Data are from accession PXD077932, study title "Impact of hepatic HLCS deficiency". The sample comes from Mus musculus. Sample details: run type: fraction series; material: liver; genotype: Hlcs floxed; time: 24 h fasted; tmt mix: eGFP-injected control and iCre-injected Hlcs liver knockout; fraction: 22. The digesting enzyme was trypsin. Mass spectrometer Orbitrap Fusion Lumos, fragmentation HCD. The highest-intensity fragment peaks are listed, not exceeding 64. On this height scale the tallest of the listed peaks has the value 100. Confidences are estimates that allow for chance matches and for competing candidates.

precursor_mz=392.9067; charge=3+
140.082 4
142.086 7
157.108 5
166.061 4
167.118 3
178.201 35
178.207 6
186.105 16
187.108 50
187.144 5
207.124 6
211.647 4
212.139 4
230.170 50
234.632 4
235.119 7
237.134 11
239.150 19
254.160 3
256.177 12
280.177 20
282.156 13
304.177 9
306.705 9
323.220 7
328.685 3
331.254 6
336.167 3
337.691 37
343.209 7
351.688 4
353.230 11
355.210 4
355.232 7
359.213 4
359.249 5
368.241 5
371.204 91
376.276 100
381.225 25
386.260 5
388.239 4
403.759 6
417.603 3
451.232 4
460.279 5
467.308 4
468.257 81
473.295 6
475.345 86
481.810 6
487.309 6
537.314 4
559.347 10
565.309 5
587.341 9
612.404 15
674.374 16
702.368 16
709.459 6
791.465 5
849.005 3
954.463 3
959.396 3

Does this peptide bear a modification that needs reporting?
Yes, the peptide carries a TMT 6/10/11-plex tag on K8.

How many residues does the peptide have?
It contains 8 residues.

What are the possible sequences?
DVRPPHVK(tmt) - near certain, 99%

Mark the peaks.
* 186.105 = b3++
* 187.108 = a2
* 207.124 = internal PH-CO
* 230.170 = cleaved tag
* 234.632 = b4++
* 235.119 = internal PH
* 237.134 = internal HV
* 254.160 = internal RP
* 256.177 = internal VR
* 306.705 = y3++
* 343.209 = a3
* 351.688 = b6++
* 353.230 = internal VRP
* 355.232 = y4++
* 359.249 = y1-NH3
* 371.204 = b3
* 376.276 = y1
* 403.759 = y5++
* 451.232 = b4-NH3
* 468.257 = b4
* 473.295 = y6-NH3++
* 475.345 = y2
* 481.810 = y6++
* 537.314 = a5
* 565.309 = b5
* 612.404 = y3
* 674.374 = a6
* 702.368 = b6
* 709.459 = y4

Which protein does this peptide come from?
Acylcarnitine hydrolase (Ces2c, Q91WG0), residues 449 to 456.